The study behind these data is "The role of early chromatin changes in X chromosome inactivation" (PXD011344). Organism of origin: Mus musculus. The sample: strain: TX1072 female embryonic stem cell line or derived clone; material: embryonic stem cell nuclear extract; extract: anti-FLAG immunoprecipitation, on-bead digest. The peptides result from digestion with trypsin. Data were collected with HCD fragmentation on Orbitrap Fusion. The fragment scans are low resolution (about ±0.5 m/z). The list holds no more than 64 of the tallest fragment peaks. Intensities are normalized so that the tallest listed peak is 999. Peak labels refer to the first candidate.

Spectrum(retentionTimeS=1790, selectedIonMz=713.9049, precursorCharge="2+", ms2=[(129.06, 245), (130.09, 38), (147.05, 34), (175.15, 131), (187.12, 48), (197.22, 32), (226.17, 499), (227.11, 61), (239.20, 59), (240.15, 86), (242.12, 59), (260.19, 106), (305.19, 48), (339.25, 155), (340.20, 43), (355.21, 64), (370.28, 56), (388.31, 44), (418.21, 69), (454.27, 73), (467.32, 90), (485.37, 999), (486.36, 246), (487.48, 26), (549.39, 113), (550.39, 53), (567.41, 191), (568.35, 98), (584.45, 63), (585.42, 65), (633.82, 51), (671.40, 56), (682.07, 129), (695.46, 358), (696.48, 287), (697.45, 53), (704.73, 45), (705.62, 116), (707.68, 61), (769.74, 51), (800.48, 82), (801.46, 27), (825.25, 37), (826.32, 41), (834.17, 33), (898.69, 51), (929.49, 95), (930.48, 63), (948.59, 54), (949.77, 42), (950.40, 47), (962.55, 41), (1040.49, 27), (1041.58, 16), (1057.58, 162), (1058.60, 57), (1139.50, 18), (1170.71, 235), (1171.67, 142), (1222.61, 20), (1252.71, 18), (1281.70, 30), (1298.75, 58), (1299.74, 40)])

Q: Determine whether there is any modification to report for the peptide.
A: No, none to report.

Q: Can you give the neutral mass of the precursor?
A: It is 1425.795 Da, since (m/z − 1.00728) × 2 gives that value.

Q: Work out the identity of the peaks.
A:
y1 +R: 175.15
y6: 671.40
y7 +E: 800.48
y8 +E: 929.49
y9 +Q: 1057.58
y10 +L: 1170.71
y11 +Q: 1298.75
b3 +KQL: 370.28
b10: 1139.50
b11 +I: 1252.71
y9-NH3: 1040.49
y11-NH3: 1281.70
b2-H2O: 239.20
b2-NH3: 240.15
y7 iso1: 801.46
y8 iso1: 930.48
y9-NH3 iso1: 1041.58
y9 iso1: 1058.60
y10 iso1: 1171.67
y11 iso1: 1299.74

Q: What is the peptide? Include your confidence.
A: KQLQEEAAQLIR (0.99)